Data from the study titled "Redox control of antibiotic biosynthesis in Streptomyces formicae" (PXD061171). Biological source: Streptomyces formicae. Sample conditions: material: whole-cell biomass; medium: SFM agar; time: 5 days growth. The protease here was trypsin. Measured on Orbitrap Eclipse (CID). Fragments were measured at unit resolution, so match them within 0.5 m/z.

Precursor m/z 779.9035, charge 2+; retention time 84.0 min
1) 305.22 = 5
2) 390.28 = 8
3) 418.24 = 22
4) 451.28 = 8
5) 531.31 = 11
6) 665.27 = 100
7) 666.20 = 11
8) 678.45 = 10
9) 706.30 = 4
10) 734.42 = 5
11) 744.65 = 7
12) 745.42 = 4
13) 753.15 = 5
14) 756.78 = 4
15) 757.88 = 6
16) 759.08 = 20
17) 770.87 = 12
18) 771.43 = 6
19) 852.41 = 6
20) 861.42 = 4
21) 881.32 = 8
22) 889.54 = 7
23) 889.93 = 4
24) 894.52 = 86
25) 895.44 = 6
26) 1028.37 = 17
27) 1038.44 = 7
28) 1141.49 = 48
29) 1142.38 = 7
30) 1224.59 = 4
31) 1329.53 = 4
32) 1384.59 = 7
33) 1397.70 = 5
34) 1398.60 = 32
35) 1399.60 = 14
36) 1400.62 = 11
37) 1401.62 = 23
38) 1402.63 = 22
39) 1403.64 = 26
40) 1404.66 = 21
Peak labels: 665.27: y5, 881.32: y7, 1028.37: y8, 1141.49: y9, 418.24: b1, 531.31: b2, 678.45: b3, 894.52: b5, 1038.44: b7, 1224.59: b8, 1384.59: b9, 390.28: a1, 770.87: p-H2O++, 666.20: y5 M+1, 895.44: b5 M+1, 1142.38: y9 M+1
Peptide call: (+304.21)-ILFTDGSWC(+57.02)R
Conf.: high
Modifications: a TMTpro tag on the N-terminus and carbamidomethylation on C9 | Precursor error: -0.6 ppm | Intensity explained: 59% | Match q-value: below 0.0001 | Precursor neutral mass: 1557.792 Da | Order not shown by the fragments: T4-D5, G6-S7